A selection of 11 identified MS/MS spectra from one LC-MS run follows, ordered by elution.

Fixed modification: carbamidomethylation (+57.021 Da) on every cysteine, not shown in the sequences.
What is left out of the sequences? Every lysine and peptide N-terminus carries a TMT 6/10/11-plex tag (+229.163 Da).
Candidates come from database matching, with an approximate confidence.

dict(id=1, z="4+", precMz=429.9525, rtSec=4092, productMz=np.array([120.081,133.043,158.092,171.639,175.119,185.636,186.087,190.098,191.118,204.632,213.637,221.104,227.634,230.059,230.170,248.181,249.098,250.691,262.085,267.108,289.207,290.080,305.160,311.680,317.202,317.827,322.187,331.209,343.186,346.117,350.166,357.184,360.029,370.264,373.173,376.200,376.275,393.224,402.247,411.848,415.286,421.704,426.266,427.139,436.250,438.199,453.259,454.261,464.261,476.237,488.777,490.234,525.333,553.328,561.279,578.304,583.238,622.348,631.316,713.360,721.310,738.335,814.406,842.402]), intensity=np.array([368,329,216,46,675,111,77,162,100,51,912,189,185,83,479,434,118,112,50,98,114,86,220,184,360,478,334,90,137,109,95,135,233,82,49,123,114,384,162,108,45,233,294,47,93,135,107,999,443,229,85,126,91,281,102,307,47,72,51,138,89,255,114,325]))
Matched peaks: 175.12 = y1 | 322.19 = y2 | 393.22 = y3 | 464.26 = y4 | 578.30 = y5 | 738.34 = y6 | 438.20 = y7++ | 317.20 = b1 | 454.26 = b2 | 227.63 = b2++ | 553.33 = b3 | 713.36 = b4 | 357.18 = b4++ | 842.40 = b5 | 421.70 = b5++ | 490.23 = b6++ | 158.09 = y1-NH3 | 305.16 = y2-NH3 | 376.20 = y3-NH3 | 561.28 = y5-NH3 | 721.31 = y6-NH3 | 436.25 = b2-H2O | 289.21 = a1 | 426.27 = a2 | 525.33 = a3 | 814.41 = a5 | 186.09 = NA internal | 249.10 = EH-H2O internal | 262.09 = CE-CO internal | 267.11 = EH internal | 290.08 = CE internal | 346.12 = CNA internal | 427.14 = CEH internal | 120.08 = Imm-F | 133.04 = Imm-C(cam) | 230.17 = tag ion
Ranked matches:
1. SHVCEHCNAAFR - 99%
Chemical formula: C68[13C]4H110N23[15N]O21S2; Precursor error: -0.8 ppm; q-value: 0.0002; Species: Homo sapiens

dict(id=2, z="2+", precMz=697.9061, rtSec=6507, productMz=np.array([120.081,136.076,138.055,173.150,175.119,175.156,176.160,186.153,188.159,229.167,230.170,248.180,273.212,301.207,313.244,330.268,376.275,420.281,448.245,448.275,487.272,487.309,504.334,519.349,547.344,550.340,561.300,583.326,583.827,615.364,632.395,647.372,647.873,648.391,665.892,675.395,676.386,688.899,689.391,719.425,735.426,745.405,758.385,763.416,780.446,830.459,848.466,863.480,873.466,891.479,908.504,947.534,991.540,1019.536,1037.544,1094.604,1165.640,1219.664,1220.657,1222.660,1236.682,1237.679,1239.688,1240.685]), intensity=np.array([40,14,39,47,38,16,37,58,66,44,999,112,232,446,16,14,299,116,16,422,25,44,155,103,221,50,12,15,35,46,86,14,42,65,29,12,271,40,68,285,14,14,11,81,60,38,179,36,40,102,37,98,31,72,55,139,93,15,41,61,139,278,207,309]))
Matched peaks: 376.28 = y1 | 504.33 = y2 | 632.40 = y3 | 719.43 = y4 | 848.47 = y5 | 947.53 = y6 | 1094.60 = y7 | 301.21 = b1 | 448.28 = b2 | 547.34 = b3 | 676.39 = b4 | 763.42 = b5 | 891.48 = b6 | 1019.54 = b7 | 487.31 = y2-NH3 | 615.36 = y3-NH3 | 830.46 = y5-H2O | 745.41 = b5-H2O | 873.47 = b6-H2O | 273.21 = a1 | 420.28 = a2 | 519.35 = a3 | 648.39 = a4 | 735.43 = a5 | 863.48 = a6 | 991.54 = a7 | 688.90 = p-H2O++ | 689.39 = p-NH3++ | 120.08 = Imm-F | 230.17 = tag ion
Ranked matches:
1. AFVESQQK - 99%
Chemical formula: C57[13C]8H105N13[15N]2O18; Precursor error: +0.4 ppm; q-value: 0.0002; Species: Homo sapiens

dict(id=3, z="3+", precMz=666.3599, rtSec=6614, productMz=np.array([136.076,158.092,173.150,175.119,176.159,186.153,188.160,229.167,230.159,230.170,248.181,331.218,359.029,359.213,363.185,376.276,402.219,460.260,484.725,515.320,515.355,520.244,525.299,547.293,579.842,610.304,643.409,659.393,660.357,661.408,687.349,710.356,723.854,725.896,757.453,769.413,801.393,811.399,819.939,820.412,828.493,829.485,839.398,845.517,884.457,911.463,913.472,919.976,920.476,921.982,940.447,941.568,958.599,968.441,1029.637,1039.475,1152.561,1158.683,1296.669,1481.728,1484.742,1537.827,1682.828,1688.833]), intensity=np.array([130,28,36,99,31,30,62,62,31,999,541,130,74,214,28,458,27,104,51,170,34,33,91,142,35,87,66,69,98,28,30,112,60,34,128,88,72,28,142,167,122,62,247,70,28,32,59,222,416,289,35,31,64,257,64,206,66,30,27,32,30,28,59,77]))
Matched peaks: 376.28 = y1 | 845.52 = y5 | 958.60 = y6 | 1029.64 = y7 | 515.32 = y7++ | 1158.68 = y8 | 579.84 = y8++ | 725.90 = y10++ | 1537.83 = y11 | 769.41 = y11++ | 819.94 = y12++ | 359.21 = b1 | 460.26 = b2 | 547.29 = b3 | 710.36 = b4 | 839.40 = b5 | 968.44 = b6 | 1039.48 = b7 | 1152.56 = b8 | 811.40 = b12++ | 515.36 = y2-NH3 | 643.41 = y3-NH3 | 757.45 = y4-NH3 | 828.49 = y5-NH3 | 941.57 = y6-NH3 | 331.22 = a1 | 940.45 = a6 | 660.36 = p-H2O+++ | 136.08 = Imm-Y | 230.17 = tag ion
Ranked matches:
1. ETSYEEALANQRK - 99%
Chemical formula: C80[13C]8H143N21[15N]2O29; Precursor error: -2.6 ppm; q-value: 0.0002; Species: Homo sapiens

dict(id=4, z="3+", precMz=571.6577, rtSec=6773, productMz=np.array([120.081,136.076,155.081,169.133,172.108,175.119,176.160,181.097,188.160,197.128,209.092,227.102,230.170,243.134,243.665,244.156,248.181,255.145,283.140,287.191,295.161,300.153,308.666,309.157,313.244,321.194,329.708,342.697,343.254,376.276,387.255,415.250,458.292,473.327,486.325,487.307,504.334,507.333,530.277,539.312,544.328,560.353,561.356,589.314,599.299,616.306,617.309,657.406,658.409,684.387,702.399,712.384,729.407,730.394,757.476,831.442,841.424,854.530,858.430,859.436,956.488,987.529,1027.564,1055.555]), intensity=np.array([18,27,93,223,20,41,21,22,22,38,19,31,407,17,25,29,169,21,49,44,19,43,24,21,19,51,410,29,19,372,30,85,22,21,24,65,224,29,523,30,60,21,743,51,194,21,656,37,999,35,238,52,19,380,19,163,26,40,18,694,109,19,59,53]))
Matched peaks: 376.28 = y1 | 504.33 = y2 | 561.36 = y3 | 658.41 = y4 | 329.71 = y4++ | 757.48 = y5 | 854.53 = y6 | 287.19 = b1 | 415.25 = b2 | 530.28 = b3 | 617.31 = b4 | 730.39 = b5 | 859.44 = b6 | 956.49 = b7 | 1055.56 = b8 | 486.33 = y2-H2O | 487.31 = y2-NH3 | 244.16 = y2-NH3++ | 544.33 = y3-NH3 | 321.19 = y4-NH3++ | 599.30 = b4-H2O | 712.38 = b5-H2O | 841.42 = b6-H2O | 387.26 = a2 | 589.31 = a4 | 702.40 = a5 | 831.44 = a6 | 1027.56 = a8 | 155.08 = PG internal | 169.13 = PV-CO internal | 197.13 = PV internal | 209.09 = EP-H2O internal | 227.10 = EP internal | 243.13 = IE internal | 283.14 = PGQ internal | 230.17 = tag ion
Ranked matches:
1. GQDSIEPVPGQK - 99%
Chemical formula: C69[13C]8H127N17[15N]2O24; Precursor error: +0.1 ppm; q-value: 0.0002; Species: Homo sapiens

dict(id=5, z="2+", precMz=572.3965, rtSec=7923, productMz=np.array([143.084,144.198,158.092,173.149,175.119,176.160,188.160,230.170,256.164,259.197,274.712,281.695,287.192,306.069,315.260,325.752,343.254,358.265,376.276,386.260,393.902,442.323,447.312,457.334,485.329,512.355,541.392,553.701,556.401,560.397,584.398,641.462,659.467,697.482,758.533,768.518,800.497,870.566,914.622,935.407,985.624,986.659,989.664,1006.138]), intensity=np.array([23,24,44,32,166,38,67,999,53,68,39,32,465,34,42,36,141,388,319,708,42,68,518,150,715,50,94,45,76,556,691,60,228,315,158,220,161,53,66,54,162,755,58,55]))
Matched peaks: 376.28 = y1 | 447.31 = y2 | 560.40 = y3 | 659.47 = y4 | 758.53 = y5 | 287.19 = b1 | 386.26 = b2 | 485.33 = b3 | 584.40 = b4 | 697.48 = b5 | 768.52 = b6 | 259.20 = a1 | 358.27 = a2 | 457.33 = a3 | 556.40 = a4 | 230.17 = tag ion
Ranked matches:
1. GVVVLAK - 99%
Chemical formula: C48[13C]8H100N10[15N]2O12; Precursor error: -0.7 ppm; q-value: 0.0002

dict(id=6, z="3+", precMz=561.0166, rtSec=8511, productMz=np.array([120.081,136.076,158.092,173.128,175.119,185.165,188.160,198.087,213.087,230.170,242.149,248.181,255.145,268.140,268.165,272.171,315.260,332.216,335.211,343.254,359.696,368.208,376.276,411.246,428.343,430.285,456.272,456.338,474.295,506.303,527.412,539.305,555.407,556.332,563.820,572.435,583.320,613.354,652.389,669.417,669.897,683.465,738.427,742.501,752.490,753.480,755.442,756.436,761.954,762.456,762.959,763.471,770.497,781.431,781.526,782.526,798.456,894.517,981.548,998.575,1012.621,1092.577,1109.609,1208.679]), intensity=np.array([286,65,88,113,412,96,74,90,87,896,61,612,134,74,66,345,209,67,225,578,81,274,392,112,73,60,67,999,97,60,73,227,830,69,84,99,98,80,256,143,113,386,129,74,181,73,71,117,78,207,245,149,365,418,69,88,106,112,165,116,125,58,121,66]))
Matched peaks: 175.12 = y1 | 272.17 = y2 | 556.33 = y4 | 669.42 = y5 | 335.21 = y5++ | 798.46 = y6 | 456.27 = y7++ | 998.58 = y8 | 563.82 = y9++ | 613.35 = y10++ | 669.90 = y11++ | 343.25 = b1 | 456.34 = b2 | 555.41 = b3 | 683.47 = b4 | 770.50 = b5 | 1012.62 = b7 | 158.09 = y1-NH3 | 255.15 = y2-NH3 | 411.25 = y3-NH3 | 539.31 = y4-NH3 | 652.39 = y5-NH3 | 781.43 = y6-NH3 | 894.52 = y7-NH3 | 981.55 = y8-NH3 | 1109.61 = y9-NH3 | 1208.68 = y10-NH3 | 752.49 = b5-H2O | 315.26 = a1 | 428.34 = a2 | 527.41 = a3 | 742.50 = a5 | 242.15 = LQ internal | 230.17 = tag ion
Ranked matches:
1. LLVQSIELQRPR - 99%
Chemical formula: C72[13C]4H134N21[15N]O20; Precursor error: +1.8 ppm; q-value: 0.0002; Species: Homo sapiens

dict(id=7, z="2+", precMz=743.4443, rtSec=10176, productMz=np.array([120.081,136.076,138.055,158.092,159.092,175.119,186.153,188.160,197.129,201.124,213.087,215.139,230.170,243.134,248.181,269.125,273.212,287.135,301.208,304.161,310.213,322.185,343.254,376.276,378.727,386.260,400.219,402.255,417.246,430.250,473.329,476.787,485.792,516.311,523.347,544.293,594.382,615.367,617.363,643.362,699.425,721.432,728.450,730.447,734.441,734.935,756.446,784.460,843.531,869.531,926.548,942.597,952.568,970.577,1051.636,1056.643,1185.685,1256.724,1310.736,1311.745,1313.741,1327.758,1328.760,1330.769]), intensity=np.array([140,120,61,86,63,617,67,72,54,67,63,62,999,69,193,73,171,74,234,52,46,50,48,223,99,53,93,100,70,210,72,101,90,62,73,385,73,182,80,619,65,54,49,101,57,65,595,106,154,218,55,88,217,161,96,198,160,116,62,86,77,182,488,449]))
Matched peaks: 175.12 = y1 | 304.16 = y2 | 417.25 = y3 | 516.31 = y4 | 617.36 = y5 | 730.45 = y6 | 843.53 = y7 | 942.60 = y8 | 1056.64 = y9 | 1185.69 = y10 | 301.21 = b1 | 430.25 = b2 | 544.29 = b3 | 643.36 = b4 | 756.45 = b5 | 869.53 = b6 | 970.58 = b7 | 158.09 = y1-NH3 | 287.14 = y2-NH3 | 400.22 = y3-NH3 | 952.57 = b7-H2O | 1051.64 = b8-H2O | 273.21 = a1 | 402.26 = a2 | 615.37 = a4 | 728.45 = a5 | 734.44 = p-H2O++ | 734.94 = p-NH3++ | 197.13 = LT-H2O internal | 201.12 = TV internal | 215.14 = LT internal | 243.13 = LE internal | 230.17 = tag ion
Ranked matches:
1. AENVLLTVLER - 99%
Chemical formula: C63[13C]4H117N16[15N]O20; Precursor error: -1.7 ppm; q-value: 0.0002; Species: Homo sapiens

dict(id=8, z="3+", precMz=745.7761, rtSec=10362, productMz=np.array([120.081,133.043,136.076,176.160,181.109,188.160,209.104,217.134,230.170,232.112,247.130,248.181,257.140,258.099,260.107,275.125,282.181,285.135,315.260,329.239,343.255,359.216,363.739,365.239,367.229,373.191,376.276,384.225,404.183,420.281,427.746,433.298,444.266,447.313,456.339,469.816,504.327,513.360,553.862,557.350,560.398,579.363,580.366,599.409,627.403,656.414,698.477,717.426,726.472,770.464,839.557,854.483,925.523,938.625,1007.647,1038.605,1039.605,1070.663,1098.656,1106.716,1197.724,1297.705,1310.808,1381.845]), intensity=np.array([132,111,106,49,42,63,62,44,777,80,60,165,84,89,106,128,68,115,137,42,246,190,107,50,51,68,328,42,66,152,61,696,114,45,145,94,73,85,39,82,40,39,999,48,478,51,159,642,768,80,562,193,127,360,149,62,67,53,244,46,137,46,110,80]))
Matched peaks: 376.28 = y1 | 433.30 = y2 | 580.37 = y3 | 717.43 = y4 | 359.22 = y4++ | 854.48 = y5 | 427.75 = y5++ | 925.52 = y6 | 1038.61 = y7 | 1297.71 = y9 | 343.26 = b1 | 456.34 = b2 | 513.36 = b3 | 627.40 = b4 | 726.47 = b5 | 839.56 = b6 | 938.63 = b7 | 1098.66 = b8 | 1197.72 = b9 | 1310.81 = b10 | 1381.85 = b11 | 315.26 = a1 | 599.41 = a4 | 698.48 = a5 | 1070.66 = a8 | 181.11 = AH-CO internal | 209.10 = AH internal | 232.11 = VC-CO internal | 247.13 = HH-CO internal | 257.14 = HF-CO internal | 260.11 = VC internal | 275.13 = HH internal | 285.14 = HF internal | 373.19 = LVC internal | 384.23 = LGNV internal | 120.08 = Imm-F | 133.04 = Imm-C(cam) | 230.17 = tag ion | 1039.61 = y7 13C
Ranked matches:
1. LLGNVLVCVLAHHFGK - 99%
Chemical formula: C98[13C]8H173N25[15N]2O23S; Precursor error: -2.8 ppm; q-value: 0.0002; Species: Homo sapiens

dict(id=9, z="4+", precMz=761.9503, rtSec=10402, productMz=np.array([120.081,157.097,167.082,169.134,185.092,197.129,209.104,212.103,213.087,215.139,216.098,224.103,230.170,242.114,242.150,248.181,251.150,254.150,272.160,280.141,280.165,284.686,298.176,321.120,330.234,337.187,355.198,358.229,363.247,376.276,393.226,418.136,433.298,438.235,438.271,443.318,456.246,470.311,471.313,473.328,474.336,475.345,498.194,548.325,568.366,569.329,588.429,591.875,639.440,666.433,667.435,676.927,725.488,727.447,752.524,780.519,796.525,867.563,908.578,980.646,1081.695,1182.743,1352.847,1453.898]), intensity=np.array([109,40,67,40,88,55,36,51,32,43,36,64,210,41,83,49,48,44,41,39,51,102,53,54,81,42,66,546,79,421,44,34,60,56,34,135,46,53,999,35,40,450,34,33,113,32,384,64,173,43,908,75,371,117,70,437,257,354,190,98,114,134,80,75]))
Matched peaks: 376.28 = y1 | 475.35 = y2 | 588.43 = y3 | 725.49 = y4 | 363.25 = y4++ | 796.53 = y5 | 867.56 = y6 | 980.65 = y7 | 1081.70 = y8 | 1182.74 = y9 | 591.88 = y9++ | 1352.85 = y11 | 676.93 = y11++ | 1453.90 = y12 | 727.45 = y12++ | 358.23 = b1 | 471.31 = b2 | 568.37 = b3 | 667.44 = b4 | 780.52 = b5 | 908.58 = b6 | 330.23 = a1 | 443.32 = a2 | 639.44 = a4 | 752.52 = a5 | 157.10 = PS-CO internal | 167.08 = PS-H2O internal | 169.13 = PV-CO internal | 185.09 = PS internal | 197.13 = PV internal | 209.10 = AH internal | 215.14 = LT internal | 216.10 = TN internal | 224.10 = GPS-H2O internal | 242.11 = GPS internal | 242.15 = LQ internal | 251.15 = HL internal | 254.15 = LTG-H2O internal | 272.16 = LTG internal | 280.14 = AAH internal | 280.17 = PSL-H2O internal | 298.18 = PSL internal | 355.20 = GPSL internal | 393.23 = IAAH internal | 438.27 = PVLQ internal | 456.25 = PSLTG internal | 569.33 = PSLTGL internal | 230.17 = tag ion
Ranked matches:
1. QIPVLQTNNGPSLTGLTTIAAHLVK - 99%
Chemical formula: C131[13C]8H236N34[15N]2O39; Precursor error: -2.6 ppm; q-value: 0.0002; Species: Homo sapiens

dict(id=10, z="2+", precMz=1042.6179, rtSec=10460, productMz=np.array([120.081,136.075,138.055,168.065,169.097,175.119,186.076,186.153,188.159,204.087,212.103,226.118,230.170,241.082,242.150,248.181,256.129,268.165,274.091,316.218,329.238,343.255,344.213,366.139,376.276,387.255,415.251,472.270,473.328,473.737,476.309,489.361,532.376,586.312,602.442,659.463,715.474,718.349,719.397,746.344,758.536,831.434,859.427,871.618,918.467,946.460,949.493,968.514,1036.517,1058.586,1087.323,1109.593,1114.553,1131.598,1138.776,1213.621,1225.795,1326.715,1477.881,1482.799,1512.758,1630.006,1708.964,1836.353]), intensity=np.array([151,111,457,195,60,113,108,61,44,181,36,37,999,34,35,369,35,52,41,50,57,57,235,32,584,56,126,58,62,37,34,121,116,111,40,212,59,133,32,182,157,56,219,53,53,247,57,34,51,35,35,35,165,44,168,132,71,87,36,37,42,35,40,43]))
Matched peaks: 376.28 = y1 | 489.36 = y2 | 602.44 = y3 | 659.46 = y4 | 758.54 = y5 | 871.62 = y6 | 1138.78 = y9 | 1225.80 = y10 | 344.21 = b1 | 415.25 = b2 | 472.27 = b3 | 586.31 = b4 | 746.34 = b5 | 859.43 = b6 | 946.46 = b7 | 1114.55 = b9 | 1213.62 = b10 | 1326.72 = b11 | 1482.80 = b13 | 1708.96 = b15 | 316.22 = a1 | 387.26 = a2 | 718.35 = a5 | 831.43 = a6 | 918.47 = a7 | 169.10 = PA internal | 256.13 = SPA internal | 268.17 = PAV internal | 230.17 = tag ion
Ranked matches:
1. NAGNCLSPAVIVGLLK - 99%
Chemical formula: C87[13C]8H164N22[15N]2O25S; Precursor error: -0.8 ppm; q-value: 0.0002; Species: Homo sapiens

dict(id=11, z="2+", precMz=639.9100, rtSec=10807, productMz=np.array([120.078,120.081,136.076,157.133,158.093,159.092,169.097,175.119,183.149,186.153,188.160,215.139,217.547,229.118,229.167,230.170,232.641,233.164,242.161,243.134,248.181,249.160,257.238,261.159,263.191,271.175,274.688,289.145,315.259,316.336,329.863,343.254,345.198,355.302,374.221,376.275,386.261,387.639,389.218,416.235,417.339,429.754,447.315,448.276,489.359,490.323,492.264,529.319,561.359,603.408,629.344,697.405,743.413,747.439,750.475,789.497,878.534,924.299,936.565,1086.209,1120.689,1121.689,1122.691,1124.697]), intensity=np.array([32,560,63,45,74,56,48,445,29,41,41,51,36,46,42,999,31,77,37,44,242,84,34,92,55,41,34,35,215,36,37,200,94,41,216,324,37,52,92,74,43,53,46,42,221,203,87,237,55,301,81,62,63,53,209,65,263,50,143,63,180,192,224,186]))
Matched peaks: 175.12 = y1 | 789.50 = y6 | 936.57 = y7 | 343.25 = b1 | 490.32 = b2 | 603.41 = b3 | 750.48 = b4 | 878.53 = b5 | 158.09 = y1-NH3 | 271.18 = y2-NH3 | 315.26 = a1 | 389.22 = LFQ internal | 120.08 = Imm-F | 230.17 = tag ion
Ranked matches:
1. LFLFQLLR - 98%
Chemical formula: C61[13C]4H104N13[15N]O12; Precursor error: -0.6 ppm; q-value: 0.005

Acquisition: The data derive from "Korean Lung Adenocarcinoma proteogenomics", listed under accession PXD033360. The sample material stems from Homo sapiens. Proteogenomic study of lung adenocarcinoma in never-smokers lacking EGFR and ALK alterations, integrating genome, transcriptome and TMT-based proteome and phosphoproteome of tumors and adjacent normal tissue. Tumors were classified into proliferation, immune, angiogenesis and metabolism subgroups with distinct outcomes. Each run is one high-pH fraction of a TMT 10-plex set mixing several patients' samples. Sample details: material: lung tissue; clinical group: never-smoker lung adenocarcinoma without EGFR or ALK alteration; extract: tryptic peptides, high-pH reversed-phase fraction, global proteome; fraction: 1. Protein cleavage by trypsin. Spectra were acquired by HCD fragmentation; the instrument was Q Exactive.